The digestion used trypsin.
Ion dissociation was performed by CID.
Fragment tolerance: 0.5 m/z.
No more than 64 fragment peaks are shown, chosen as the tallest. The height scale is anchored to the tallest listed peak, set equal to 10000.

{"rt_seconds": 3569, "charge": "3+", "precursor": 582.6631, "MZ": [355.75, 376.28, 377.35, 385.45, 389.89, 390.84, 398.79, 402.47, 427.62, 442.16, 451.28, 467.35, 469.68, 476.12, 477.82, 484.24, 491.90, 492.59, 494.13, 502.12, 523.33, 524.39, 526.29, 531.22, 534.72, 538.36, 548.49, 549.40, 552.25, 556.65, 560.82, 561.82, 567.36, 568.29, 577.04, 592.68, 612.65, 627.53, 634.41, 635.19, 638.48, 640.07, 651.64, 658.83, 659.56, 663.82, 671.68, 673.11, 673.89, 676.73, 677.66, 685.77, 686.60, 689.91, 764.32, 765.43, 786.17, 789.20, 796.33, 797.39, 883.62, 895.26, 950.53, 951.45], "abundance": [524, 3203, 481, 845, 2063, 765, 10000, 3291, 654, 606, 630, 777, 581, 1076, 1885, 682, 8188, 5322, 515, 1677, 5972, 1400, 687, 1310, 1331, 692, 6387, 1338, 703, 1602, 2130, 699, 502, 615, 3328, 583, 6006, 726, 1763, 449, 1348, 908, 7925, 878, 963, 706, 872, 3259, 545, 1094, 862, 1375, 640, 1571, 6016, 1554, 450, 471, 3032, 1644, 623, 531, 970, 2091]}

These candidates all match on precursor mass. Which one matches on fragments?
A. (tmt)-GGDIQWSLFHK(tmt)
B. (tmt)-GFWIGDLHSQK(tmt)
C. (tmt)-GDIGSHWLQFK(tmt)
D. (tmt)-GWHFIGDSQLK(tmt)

Choice C ((tmt)-GDIGSHWLQFK(tmt)). The number of matched b and y ions is 3 for A, 2 for B, 15 for C and 2 for D.

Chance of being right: 98%
Identified fragments: 376.28 = y1, 377.35 = y1 M+1, 389.89 = b6-H2O++, 398.79 = b6++, 476.12 = y5++, 491.90 = b7++, 523.33 = y2, 524.39 = y2 M+1, 548.49 = b8++, 577.04 = prec-H2O+++, 612.65 = b9++, 634.41 = y3-NH3, 651.64 = y3, 673.11 = y9++, 685.77 = b10++, 764.32 = y4, 765.43 = y4 M+1, 796.33 = b6, 797.39 = b6 M+1, 950.53 = y5